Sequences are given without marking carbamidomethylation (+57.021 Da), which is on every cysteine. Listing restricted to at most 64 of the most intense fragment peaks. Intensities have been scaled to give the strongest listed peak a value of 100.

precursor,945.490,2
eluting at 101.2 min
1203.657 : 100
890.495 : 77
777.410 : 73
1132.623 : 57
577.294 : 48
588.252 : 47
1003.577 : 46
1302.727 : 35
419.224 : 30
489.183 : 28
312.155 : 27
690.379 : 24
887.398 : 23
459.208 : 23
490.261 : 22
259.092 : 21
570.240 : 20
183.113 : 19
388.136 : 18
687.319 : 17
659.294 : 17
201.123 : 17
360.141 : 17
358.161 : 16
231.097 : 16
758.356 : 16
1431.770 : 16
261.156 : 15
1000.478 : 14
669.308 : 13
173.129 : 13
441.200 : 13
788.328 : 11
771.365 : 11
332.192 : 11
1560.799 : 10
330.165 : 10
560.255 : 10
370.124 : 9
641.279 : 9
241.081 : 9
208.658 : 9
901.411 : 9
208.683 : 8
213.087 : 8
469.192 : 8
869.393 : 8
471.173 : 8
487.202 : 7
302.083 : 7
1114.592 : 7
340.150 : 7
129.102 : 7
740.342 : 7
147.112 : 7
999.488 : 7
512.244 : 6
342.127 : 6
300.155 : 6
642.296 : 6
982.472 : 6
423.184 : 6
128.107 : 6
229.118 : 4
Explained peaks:
129.102 y1-H2O
147.112 y1
173.129 a2
183.113 b2-H2O
201.123 b2
213.087 int. TE-H2O
229.118 int. EV
231.097 int. TE
241.081 int. EE-H2O
259.092 int. EE
261.156 y2
300.155 int. EVA
312.155 b3-H2O
330.165 b3
332.192 y3
340.150 int. EEV-H2O
342.127 int. TEE-H2O
358.161 int. EEV
360.141 int. TEE
370.124 int. EEE-H2O
388.136 int. EEE
419.224 y4
441.200 b4-H2O
459.208 b4
487.202 int. EEEV
489.183 int. TEEE
490.261 y5
560.255 a5
570.240 b5-H2O
577.294 y6
588.252 b5
669.308 b6-H2O
687.319 b6
690.379 y7
740.342 b7-H2O
758.356 b7
777.410 y8
869.393 b8-H2O
887.398 b8
890.495 y9
982.472 b9-H2O
1000.478 b9
1003.577 y10
1132.623 y11
1203.657 y12
1302.727 y13
1431.770 y14
1560.799 y15
Suggested sequence: VTEEEVAEIISLSASANK, probability 0.99
Modifications: none
Formula: C80H136N20O32
Calculated mass: 1888.9630 Da
Share of listed intensity explained: 89%
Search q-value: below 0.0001
Precursor neutral mass: 1888.965 Da
Residues whose order the peaks leave open: V1-T2

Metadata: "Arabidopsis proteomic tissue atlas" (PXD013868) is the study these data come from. Organism(s): Arabidopsis thaliana. Experimental condition: strain: Columbia-0; genotype: wild type. Proteins were subjected to digestion with trypsin. Instrument: Q Exactive HF; fragmentation: HCD.